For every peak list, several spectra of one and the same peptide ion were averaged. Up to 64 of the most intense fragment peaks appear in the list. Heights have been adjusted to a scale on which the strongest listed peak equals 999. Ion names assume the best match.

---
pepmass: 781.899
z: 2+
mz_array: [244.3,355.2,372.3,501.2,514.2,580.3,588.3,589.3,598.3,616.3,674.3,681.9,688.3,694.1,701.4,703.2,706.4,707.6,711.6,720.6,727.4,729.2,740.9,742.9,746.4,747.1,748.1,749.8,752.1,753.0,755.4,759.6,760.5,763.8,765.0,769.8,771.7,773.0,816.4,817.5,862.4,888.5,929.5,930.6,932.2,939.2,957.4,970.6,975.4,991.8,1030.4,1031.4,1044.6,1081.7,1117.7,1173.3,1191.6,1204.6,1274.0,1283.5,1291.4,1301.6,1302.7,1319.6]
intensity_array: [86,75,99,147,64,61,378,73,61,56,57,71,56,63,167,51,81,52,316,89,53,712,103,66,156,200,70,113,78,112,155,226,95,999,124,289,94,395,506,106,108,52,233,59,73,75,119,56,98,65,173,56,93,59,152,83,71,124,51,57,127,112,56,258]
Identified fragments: 816.4 [y7+], 773.0 [prec-H2O++], 588.3 [y5+], 1319.6 [b13+], 929.5 [y8+], 1030.4 [y9+], 701.4 [y6+], 1117.7 [y10+], 501.2 [y4+], 1204.6 [y11+], 957.4 [b10-H2O+], 1301.6 [b13-H2O+], 862.4 [b9+], 817.5 [y7+ M+1], 372.3 [y3+], 975.4 [b10+], 1044.6 [b11-H2O+], 244.3 [y2+ or a3+], 355.2 [y3-NH3+], 589.3 [y5+ M+1], 681.9 [y13++], 1191.6 [b12+], 930.6 [y8+ M+1], 616.3 [b7-H2O+], 1031.4 [y9+ M+1]
Matches: {"SLASSSTIDLSEQPK": 0.99}
Calculated mass: 1561.7835 Da; Bonds covered: 11 of 14; Source protein: Uncharacterized transporter C1002.16c (SPAC1002.16c, Q9US44); Residues: 474-488; Taxon: Schizosaccharomyces pombe; Order taken from the database: S1-L2, A3-S4, P14-K15

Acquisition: The sample material stems from Schizosaccharomyces pombe. Fragmentation method: CID. The fragment scans are low resolution (about ±0.5 m/z).